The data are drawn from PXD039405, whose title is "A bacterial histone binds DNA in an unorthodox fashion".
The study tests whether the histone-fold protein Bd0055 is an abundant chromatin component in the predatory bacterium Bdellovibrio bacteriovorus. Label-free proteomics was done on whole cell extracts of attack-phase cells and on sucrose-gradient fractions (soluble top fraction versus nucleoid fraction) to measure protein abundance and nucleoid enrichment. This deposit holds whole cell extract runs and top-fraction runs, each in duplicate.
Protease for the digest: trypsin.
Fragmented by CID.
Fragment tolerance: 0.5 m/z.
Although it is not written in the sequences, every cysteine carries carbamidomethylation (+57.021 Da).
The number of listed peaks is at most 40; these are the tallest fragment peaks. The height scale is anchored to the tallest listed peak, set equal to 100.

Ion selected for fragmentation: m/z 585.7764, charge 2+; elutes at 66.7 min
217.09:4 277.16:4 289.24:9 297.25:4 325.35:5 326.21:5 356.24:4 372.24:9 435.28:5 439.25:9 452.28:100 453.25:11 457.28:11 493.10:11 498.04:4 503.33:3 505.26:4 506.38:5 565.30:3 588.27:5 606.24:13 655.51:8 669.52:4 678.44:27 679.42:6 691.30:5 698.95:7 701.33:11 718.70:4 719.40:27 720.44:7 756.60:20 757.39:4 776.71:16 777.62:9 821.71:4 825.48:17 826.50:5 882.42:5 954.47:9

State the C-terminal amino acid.
Residue: arginine (R).

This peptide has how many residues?
Length: 9 residues.

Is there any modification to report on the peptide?
Yes. To be listed: oxidation on M4.

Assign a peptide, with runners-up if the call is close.
TDEM(+15.99)LIYNR
Posterior probability: 99%

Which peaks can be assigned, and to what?
289.24 [y2], 452.28 [y3], 565.30 [y4], 678.44 [y5], 825.48 [y6], 954.47 [y7], 217.09 [b2], 493.10 [b4], 606.24 [b5], 719.40 [b6], 882.42 [b7], 435.28 [y3-NH3], 588.27 [b5-H2O], 701.33 [b6-H2O], 691.30 [a6], 453.25 [y3 13C], 679.42 [y5 13C], 720.44 [b6 13C], 826.50 [y6 13C]

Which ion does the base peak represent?
The peak at m/z 452.28 is the ion y3, which here means the last 3 residues (YNR), charge 1+.

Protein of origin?
Methyl-accepting chemotaxis protein (trg, Q6MJZ4, Bdellovibrio bacteriovorus), residues 128 to 136.

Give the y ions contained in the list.
y2, y3, y4, y5, y6 and y7.